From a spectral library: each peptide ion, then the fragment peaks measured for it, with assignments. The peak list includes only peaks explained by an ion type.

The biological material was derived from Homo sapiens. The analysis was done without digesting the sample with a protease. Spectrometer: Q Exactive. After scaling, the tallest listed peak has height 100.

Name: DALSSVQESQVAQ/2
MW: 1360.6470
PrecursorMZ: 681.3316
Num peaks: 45
101.0714 7 Q immonium
102.0556 4 E immonium
129.0663 2 y1-H2O
130.0502 48 y1-NH3
147.0767 100 y1
159.0767 8 a2
171.1136 3 VA internal
187.0718 21 b2
200.1030 3 y2-H2O
201.0875 16 y2-NH3
201.1236 4 LS internal
216.0983 10 SQ internal
218.1136 72 y2
228.1340 5 VQ internal
258.1086 8 QE internal
272.1599 3 a3
300.1562 21 b3
315.1654 7 SVQ internal
317.1817 6 y3
327.1320 7 QES-H2O internal
345.1411 7 QES internal
357.1760 3 VQE internal
369.1743 8 b4-H2O
386.2047 5 SQVA internal
387.1854 8 b4
402.2002 2 SSVQ internal
428.2130 2 y4-NH3
444.2094 6 SVQE internal
456.2112 4 b5-H2O
473.1989 5 QESQ internal
474.2122 2 b5
515.2499 4 y5-NH3
532.2690 4 y5
555.2804 15 b6-H2O
573.2881 7 b6
643.3076 2 y6-H2O
701.3414 5 b7
771.3655 2 y7-H2O
789.3737 4 y7
812.3737 9 b8-H2O
830.3908 8 b8
899.4199 4 b9-H2O
1027.4780 4 b10-H2O
1045.4816 7 b10
1144.5386 4 b11
Confidence: 99%